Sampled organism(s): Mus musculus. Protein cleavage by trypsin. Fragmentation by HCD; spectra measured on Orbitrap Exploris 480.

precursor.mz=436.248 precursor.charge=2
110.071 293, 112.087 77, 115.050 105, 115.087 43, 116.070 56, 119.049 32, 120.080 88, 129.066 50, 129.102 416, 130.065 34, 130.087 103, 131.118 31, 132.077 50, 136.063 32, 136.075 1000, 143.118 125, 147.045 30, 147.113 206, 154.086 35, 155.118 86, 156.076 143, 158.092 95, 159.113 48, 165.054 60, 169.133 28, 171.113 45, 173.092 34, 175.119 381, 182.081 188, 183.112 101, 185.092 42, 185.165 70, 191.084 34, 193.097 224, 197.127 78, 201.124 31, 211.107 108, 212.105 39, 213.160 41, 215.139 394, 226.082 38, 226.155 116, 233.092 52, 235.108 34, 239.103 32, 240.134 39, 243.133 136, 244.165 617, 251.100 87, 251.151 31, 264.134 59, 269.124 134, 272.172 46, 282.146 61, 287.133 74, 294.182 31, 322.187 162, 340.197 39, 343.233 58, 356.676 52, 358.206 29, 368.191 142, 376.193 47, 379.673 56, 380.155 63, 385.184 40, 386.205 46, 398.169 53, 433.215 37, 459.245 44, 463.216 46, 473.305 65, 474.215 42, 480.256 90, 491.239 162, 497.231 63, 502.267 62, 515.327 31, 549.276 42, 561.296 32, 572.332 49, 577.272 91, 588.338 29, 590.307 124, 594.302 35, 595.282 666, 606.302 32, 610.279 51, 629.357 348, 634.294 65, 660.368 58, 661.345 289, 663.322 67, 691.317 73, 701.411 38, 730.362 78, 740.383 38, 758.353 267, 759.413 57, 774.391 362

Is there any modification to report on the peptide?
No reportable modification.

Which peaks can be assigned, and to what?
* 147.11 = y(1)
* 244.17 = y(2)
* 343.23 = y(3)
* 629.36 = y(7)
* 243.13 = b(2)
* 129.10 = y(1)-H2O
* 130.09 = y(1)-NH3
* 226.16 = y(2)-H2O
* 282.15 = b(3)-H2O
* 215.14 = a(2)

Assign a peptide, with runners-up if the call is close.
* LEGGATVPK (0.99)

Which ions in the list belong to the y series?
y1, y2, y3 and y7.